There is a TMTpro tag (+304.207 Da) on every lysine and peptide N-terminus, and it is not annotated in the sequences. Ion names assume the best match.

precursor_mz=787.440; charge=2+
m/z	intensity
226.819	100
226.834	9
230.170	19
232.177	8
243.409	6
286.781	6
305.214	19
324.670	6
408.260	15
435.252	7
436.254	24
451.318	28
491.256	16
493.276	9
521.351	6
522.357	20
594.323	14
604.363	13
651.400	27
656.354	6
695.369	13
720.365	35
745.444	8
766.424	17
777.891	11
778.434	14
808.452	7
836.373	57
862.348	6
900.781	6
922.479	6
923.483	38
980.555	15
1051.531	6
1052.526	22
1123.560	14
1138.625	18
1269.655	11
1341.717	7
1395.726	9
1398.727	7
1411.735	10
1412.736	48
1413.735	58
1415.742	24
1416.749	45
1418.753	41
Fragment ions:
m/z 451.318: y1+ +K
m/z 522.357: y2+ +A
m/z 651.400: y3+ +E
m/z 766.424: y4+ +D
m/z 980.555: y6+ +TL
m/z 1138.625: y8+ +GT
m/z 436.254: b1+ +M
m/z 493.276: b2+ +G
m/z 594.323: b3+ +T
m/z 695.369: b4+ +T
m/z 808.452: b5+ +L
m/z 923.483: b6+ +D
m/z 1052.526: b7+ +E
m/z 1123.560: b8+ +A
m/z 408.260: a1+
m/z 778.434: precursor-H2O++
m/z 305.214: tag ion
Best candidate: MGTTLDEAK
Assignment confidence: 0.99
PTMs: only the fixed ones
Molecular formula: C55[13C]14H118N12[15N]4O22S
Theoretical neutral mass: 1572.8678 Da
Share of listed intensity explained: 34%
Bonds covered: 8 of 8
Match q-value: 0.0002
Protein match: Inosine-5'-monophosphate dehydrogenase (guaB, Q6MLD1)
Position in protein: 162-170
Species: Bdellovibrio bacteriovorus
Order not fixed by the main ion series: none

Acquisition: Origin (species): Bdellovibrio bacteriovorus HD100. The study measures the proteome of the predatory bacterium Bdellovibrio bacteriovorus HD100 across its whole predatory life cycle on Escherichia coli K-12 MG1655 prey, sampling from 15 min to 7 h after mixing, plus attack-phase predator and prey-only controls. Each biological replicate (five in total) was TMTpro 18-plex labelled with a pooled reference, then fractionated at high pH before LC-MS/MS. Sample details: strain: HD100 and K-12 MG1655; material: cell pellet; genotype: wild type; medium: Ca/HEPES buffer. The digestion used trypsin. Instrument = Orbitrap Fusion Lumos.